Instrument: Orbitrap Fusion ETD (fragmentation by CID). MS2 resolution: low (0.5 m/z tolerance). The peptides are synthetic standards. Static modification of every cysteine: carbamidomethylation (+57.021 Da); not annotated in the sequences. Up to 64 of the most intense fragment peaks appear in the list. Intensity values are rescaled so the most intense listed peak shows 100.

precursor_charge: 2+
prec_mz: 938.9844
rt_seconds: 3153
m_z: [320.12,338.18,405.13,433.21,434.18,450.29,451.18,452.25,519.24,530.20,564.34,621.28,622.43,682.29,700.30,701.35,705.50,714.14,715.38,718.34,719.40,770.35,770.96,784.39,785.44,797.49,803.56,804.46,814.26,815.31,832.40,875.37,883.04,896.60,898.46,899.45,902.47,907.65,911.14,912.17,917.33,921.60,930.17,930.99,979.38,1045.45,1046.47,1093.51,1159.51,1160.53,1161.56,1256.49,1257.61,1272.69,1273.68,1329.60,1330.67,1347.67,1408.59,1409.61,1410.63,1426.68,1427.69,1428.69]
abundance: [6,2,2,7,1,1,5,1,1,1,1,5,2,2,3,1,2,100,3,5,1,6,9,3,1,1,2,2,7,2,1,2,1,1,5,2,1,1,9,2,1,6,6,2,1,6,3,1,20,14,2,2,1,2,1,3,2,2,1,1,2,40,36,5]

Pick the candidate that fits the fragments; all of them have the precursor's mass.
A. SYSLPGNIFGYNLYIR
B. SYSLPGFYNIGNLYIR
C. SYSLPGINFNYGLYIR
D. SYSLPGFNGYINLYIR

C, peptide SYSLPGINFNYGLYIR. Tally of matched b and y ions: 14 for A, 9 for B, 19 for C and 9 for D.

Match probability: 99%
Fragment assignments: 621.28 y5, 784.39 y6, 898.46 y7, 1045.45 y8, 1159.51 y9, 1272.69 y10, 1329.60 y11, 1426.68 y12, 714.14 y12(2+), 770.35 y13(2+), 338.18 b3, 718.34 b7, 832.40 b8, 1093.51 b10, 320.12 b3-H2O, 700.30 b7-H2O, 814.26 b8-H2O, 622.43 y5 iso1, 701.35 b7-H2O iso1, 719.40 b7 iso1, 785.44 y6 iso1, 899.45 y7 iso1, 1046.47 y8 iso1, 1160.53 y9 iso1, 1273.68 y10 iso1, 1330.67 y11 iso1, 1427.69 y12 iso1